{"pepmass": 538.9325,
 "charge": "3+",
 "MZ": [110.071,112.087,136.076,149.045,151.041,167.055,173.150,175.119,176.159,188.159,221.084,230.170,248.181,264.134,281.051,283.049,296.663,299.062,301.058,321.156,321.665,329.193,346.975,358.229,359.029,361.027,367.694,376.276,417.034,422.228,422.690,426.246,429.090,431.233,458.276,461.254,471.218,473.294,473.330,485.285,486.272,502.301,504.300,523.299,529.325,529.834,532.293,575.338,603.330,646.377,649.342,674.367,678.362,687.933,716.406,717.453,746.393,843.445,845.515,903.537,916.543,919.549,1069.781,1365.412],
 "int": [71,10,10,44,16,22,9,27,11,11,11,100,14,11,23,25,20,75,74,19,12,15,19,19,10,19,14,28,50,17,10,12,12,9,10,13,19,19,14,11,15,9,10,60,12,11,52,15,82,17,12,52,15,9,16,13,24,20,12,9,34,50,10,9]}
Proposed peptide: (tmt)-GSSAAAPPGS(ph)PPPGR, confident
Mods: a TMT 6/10/11-plex tag on the N-terminus and phosphorylation on S10 | Elemental formula: C63[13C]4H109N19[15N]O24P | Calculated mass: 1613.7766 Da | Intensity explained: 39% | Cleavages seen: 9 of 14 | From protein: Serine/threonine-protein kinase 32C (Stk32c, D4A3D9) | Protein positions: 9-23 | Species: Rattus norvegicus | Precursor neutral mass: 1613.776 Da | Stretches of unproven order: G1-S3, P8-S10, P13-G14
Explained peaks:
112.087,immonium R-NH3
175.119,y1
230.170,cleaved tag
296.663,y6-H3PO4++
329.193,y3
422.228,y9-H3PO4++
422.690,y8++
426.246,y4
461.254,b3
471.218,y9++
504.300,a4
523.299,y5
532.293,b4
575.338,a5
603.330,b5
646.377,a6
649.342,y7-H3PO4
674.367,b6
746.393,y8-H3PO4
843.445,y9-H3PO4

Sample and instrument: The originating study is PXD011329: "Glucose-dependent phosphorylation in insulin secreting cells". The sample comes from Rattus norvegicus. Experimental condition: strain: INS-1E; material: cell lysate; medium: Krebs-Ringer bicarbonate HEPES buffer; extract: TiO2 phosphopeptide-enriched; multiplexed conditions: high glucose 16.7 mM and low glucose 2.5 mM at 5, 30 and 60 min. Peptides were generated by digestion with trypsin. Instrument for these spectra: LTQ Orbitrap Elite.